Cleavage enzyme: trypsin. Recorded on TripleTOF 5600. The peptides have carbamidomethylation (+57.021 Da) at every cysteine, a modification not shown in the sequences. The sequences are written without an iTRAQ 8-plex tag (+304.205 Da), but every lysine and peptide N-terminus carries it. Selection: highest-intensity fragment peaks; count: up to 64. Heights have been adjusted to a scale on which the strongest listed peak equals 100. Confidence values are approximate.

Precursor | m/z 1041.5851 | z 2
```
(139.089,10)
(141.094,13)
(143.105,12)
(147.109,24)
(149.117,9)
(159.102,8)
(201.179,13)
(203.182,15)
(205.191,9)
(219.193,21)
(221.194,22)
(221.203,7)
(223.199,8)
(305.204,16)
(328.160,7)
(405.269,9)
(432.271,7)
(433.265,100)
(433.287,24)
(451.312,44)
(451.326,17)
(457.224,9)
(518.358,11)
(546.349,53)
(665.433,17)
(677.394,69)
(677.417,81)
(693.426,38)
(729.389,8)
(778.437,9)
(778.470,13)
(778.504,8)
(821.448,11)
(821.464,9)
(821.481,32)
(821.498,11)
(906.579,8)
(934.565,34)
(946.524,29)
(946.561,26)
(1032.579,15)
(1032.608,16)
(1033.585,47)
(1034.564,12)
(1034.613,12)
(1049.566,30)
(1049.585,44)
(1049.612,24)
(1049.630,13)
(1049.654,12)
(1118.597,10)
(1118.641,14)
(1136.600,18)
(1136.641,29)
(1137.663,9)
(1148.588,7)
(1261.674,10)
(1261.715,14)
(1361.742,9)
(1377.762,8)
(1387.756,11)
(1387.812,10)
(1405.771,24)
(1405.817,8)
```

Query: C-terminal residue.
K, that is, lysine.

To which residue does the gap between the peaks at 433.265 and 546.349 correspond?
gap=113.084; residue=leucine or isoleucine (L/I); residue mass=113.084

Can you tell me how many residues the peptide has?
Residues: 13.

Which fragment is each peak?
a1 (405.269) | b1 (433.265) | y1 (451.312) | a2 (518.358) | b2 (546.349) | a3 (665.433) | y3 (677.417) | b3 (693.426) | y4 (778.470) | b4 (821.481) | b5 (934.565) | y6 (946.561) | p-H2O^2+ (1032.579) | y7 (1033.585) | b6 (1049.585) | b7-H2O (1118.597) | b7 (1136.641) | y8 (1148.588) | y9 (1261.674) | a10 (1377.762) | b10-H2O (1387.756) | b10 (1405.771)

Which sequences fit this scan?
QLFQLDSPATPEK
Chance of being right: 0.99
Other candidates: none close

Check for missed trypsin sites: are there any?
No site was missed.

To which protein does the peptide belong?
Xanthine dehydrogenase/oxidase (Xdh, Q00519), residues 1295 to 1307.

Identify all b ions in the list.
b1, b2, b3, b4, b5, b6, b7 and b10.